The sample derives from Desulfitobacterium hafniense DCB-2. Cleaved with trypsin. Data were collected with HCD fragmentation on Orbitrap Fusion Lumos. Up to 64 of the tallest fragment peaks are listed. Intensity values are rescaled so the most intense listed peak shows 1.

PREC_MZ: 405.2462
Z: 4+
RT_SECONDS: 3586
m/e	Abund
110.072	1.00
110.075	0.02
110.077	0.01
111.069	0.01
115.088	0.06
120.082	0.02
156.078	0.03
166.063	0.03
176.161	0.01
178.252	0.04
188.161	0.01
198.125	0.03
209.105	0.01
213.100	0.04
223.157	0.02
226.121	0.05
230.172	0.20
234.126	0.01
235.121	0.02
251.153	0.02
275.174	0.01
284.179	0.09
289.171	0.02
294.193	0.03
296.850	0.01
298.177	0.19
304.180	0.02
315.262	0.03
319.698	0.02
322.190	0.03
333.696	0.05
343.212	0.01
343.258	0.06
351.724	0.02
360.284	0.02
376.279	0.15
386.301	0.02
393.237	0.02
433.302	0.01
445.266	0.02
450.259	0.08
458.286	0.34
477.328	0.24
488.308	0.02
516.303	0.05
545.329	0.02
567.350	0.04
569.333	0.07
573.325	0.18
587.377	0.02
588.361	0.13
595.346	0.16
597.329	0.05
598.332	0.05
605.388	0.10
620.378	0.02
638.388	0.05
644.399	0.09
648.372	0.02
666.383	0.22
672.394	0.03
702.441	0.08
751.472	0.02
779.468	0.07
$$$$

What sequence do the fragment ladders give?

With m/z 405.2462 and charge 4+, the precursor has a neutral mass of 1616.956 Da.

y series, read from the C-terminus, beginning at water plus a proton (19.018):
y1 376.279: +357.261 = K(+229.16)
y2 477.328: +101.049 = T
y3 605.388: +128.060 = Q
y4 702.441: +97.053 = P
Whole peptide (MH+) minus the last y ion: 915.52 = an unread stretch

Reading from the N-terminal end, the b series starts at a proton (1.007):
b1 343.258: +342.251 = L/I with the terminal +229.16
b2 458.286: +115.028 = D
b3 595.346: +137.060 = H
b4 666.383: +71.037 = A
b5 779.468: +113.085 = L/I

b 779.468 plus y 702.441 differs from the neutral mass plus two protons by 137.06 = H

The matching peptide is [+229.1629]-LDHAIHPQTK[+229.1629]; 1616.940 Da is its calculated mass. The ladders do not distinguish L from I.

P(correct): 0.99
Peak annotations:
- 376.279: y1
- 477.328: y2
- 605.388: y3
- 702.441: y4
- 351.724: y4++
- 343.258: b1
- 458.286: b2
- 595.346: b3
- 298.177: b3++
- 666.383: b4
- 333.696: b4++
- 779.468: b5
- 587.377: y3-H2O
- 588.361: y3-NH3
- 294.193: y3-H2O++
- 343.212: y4-NH3++
- 289.171: b3-H2O++
- 648.372: b4-H2O
- 315.262: a1
- 567.350: a3
- 638.388: a4
- 751.472: a5
- 198.125: PQ-CO internal
- 209.105: HA internal
- 223.157: IH-CO internal
- 226.121: PQ internal
- 235.121: HP internal
- 251.153: IH internal
- 322.190: HAI internal
- 110.072: H immonium
- 230.172: cleaved tag